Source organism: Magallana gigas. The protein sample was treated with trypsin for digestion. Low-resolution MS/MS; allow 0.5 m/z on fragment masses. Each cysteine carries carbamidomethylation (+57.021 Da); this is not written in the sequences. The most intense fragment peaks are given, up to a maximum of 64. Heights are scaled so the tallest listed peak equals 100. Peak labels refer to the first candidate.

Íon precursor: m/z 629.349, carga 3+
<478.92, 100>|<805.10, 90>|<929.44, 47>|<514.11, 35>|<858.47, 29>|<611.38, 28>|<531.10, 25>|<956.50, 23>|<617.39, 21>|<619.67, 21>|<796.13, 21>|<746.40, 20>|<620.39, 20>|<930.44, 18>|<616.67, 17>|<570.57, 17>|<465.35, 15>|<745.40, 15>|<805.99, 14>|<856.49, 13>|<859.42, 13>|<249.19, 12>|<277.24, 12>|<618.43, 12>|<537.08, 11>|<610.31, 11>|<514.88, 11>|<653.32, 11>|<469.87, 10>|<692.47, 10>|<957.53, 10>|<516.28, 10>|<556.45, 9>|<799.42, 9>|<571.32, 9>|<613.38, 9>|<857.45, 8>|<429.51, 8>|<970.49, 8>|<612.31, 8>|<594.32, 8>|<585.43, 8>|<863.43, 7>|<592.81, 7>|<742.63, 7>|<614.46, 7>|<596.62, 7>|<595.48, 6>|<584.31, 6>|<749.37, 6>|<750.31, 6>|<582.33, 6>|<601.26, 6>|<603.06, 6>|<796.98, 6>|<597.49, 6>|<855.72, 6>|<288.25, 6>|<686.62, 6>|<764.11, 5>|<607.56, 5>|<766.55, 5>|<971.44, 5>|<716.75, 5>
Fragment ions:
249.19 a2+
277.24 b2+
288.25 y2+
465.35 b8++
469.87 y8-H2O++
478.92 y8++
514.11 b9++ or y9++
516.28 y4+
571.32 y10++
617.39 y5+
745.40 b6+
746.40 y6+
796.13 y14-H2O++
799.42 b14++
805.10 y14++
858.47 b7+
929.44 b8+
930.44 b8+ isotope
956.50 y8+
957.53 y8+ isotope
Best candidate: YIPEEILAPIETDLIR selected as M+1
ID confidence: 0.90
Could also be: [+42.0106]-M[+15.9949]DIEVVLAVLERAITR 0.05
PTMs: none
Calculated monoisotopic mass: 1884.0244 Da
Intensity explained: 55%
Bonds covered: 8 of 15